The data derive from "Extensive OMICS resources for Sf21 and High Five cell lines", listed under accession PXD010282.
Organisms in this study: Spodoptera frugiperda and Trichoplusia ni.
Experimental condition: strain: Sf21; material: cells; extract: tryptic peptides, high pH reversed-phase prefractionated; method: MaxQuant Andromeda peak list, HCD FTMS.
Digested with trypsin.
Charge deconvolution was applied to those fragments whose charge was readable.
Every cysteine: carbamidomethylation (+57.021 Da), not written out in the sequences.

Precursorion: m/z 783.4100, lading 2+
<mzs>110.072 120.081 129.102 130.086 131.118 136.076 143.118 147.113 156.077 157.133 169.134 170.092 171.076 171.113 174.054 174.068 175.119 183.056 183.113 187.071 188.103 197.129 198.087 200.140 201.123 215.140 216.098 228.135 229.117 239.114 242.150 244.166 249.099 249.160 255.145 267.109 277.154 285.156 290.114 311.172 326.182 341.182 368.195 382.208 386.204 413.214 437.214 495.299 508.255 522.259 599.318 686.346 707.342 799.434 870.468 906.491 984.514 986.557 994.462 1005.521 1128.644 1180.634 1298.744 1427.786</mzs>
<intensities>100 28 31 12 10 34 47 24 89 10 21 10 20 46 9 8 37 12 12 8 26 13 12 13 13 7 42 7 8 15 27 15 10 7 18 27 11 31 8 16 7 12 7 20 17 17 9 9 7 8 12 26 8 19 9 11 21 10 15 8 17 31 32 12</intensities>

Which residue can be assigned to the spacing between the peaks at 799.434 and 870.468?
The separation is 71.034, consistent with alanine (A) at residue mass 71.037.

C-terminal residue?
It is histidine (H).

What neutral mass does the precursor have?
It is 1564.805 Da, since (m/z − 1.00728) × 2 gives that value.

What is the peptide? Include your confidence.
AVNTPVNALSSVSAVH (prob. 90%)

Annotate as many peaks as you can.
mz,ion
156.077,y1
255.145,y2
326.182,y3
413.214,y4
599.318,y6
686.346,y7
799.434,y8
870.468,y9
984.514,y10
1180.634,y12
171.113,b2
285.156,b3
386.204,b4
368.195,b4-18
143.118,a2
169.134,PV-28 internal
183.113,LS-18 internal
188.103,NT-28 internal
197.129,PV internal
198.087,NT-18 internal
201.123,LS internal
216.098,NT internal
311.172,PVN internal
382.208,PVNA internal
110.072,immonium H